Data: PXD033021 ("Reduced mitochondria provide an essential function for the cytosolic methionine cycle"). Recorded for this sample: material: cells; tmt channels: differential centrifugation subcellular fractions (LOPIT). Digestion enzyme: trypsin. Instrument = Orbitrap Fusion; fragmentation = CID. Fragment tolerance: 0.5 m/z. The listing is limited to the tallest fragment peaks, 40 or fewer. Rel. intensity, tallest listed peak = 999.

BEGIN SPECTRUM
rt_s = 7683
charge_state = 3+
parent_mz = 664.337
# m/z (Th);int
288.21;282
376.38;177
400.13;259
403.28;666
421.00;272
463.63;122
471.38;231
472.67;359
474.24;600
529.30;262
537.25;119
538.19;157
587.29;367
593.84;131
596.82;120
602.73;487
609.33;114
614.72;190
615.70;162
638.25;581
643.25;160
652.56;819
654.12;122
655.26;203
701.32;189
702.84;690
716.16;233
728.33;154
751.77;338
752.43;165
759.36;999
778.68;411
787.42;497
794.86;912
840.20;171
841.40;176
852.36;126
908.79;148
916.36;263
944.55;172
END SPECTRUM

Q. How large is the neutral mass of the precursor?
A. 1989.989 Da, calculated as (m/z − 1.00728) × 3.

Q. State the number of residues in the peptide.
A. Peptide length = 16 residues.

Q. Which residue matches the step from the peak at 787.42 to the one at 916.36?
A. The step is 128.94; glutamate (E) has residue mass 129.04 and matches it.

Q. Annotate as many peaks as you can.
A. 288.21 y2 +LR; 403.28 y3 +D; 474.24 y4 +A; 587.29 y5 +I; 787.42 y7 +AE; 916.36 y8 +E; 728.33 b5; 944.55 b7 +DT; 538.19 b8^2 +M; 602.73 b9^2 +E; 638.25 b10^2 +A; 702.84 b11^2 +E; 759.36 b12^2 +I; 794.86 b13^2 +A; 852.36 b14^2 +D; 908.79 b15^2 +L; 529.30 b8-H2O^2; 593.84 b9-H2O^2

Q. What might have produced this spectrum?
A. (tmt)-GQAEIDTMEAEIADLR
Certainty: 0.99

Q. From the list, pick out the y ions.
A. y2, y3, y4, y5, y7 and y8.

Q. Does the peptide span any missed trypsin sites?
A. Zero missed sites.

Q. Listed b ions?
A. b5, b7, b8, b9, b10, b11, b12, b13, b14 and b15.